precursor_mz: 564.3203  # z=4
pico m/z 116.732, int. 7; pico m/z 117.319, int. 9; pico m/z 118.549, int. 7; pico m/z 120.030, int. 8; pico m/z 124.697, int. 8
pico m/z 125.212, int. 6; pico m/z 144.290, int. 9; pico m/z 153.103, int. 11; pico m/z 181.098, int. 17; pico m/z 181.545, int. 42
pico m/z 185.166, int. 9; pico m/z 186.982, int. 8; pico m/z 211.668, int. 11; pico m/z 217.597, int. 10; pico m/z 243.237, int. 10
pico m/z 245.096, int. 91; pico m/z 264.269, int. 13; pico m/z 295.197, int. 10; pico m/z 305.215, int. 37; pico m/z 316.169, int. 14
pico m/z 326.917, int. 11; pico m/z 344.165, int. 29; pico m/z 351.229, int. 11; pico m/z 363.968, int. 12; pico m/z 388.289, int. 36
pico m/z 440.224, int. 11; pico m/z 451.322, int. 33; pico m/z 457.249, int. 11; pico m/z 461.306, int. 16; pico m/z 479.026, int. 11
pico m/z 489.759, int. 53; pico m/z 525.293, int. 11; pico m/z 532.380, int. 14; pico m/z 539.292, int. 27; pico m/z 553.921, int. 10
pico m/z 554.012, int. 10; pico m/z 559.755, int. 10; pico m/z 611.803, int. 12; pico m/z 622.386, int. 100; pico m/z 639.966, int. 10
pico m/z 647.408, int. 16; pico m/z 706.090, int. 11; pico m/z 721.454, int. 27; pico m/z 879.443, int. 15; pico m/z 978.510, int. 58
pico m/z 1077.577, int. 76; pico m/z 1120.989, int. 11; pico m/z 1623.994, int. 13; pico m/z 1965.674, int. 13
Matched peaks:
| m/z | ion |
|---|---|
| 622.39 | y3 |
| 1077.58 | b7 |
| 978.51 | b6 |
| 489.76 | b6^2 |
| 305.22 | tag ion |
| 451.32 | y1 |
| 344.17 | internal VPM[+15.9949] |
| 539.29 | b7^2 |
| 721.45 | y4 |
| 647.41 | b3 |
| 532.38 | b2 |
| 457.25 | internal PM[+15.9949]VL |
Suggested sequence: VK[+304.2071]DSEDVPM[+15.9949]VLVGNK[+304.2071], almost certain, 98%
Mods: a TMTpro tag on K2, oxidation on M9 and a TMTpro tag on K15; Molecular formula: C86[13C]14H170N20[15N]4O31S; Cleavages seen: 7 of 14; Protein match: GTPase KRas (Kras, P32883); Position in protein: 103-117; Species: Mus musculus; Neutral mass: 2253.252 Da

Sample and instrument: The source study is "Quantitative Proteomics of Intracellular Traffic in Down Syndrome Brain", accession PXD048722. Species: Mus musculus. Experimental condition: strain: Ts65Dn x B6C3F1 offspring; material: cerebral cortex synaptic fraction; extract: Triton-insoluble synaptic fraction. The digest was prepared with trypsin. Instrument: Orbitrap Fusion.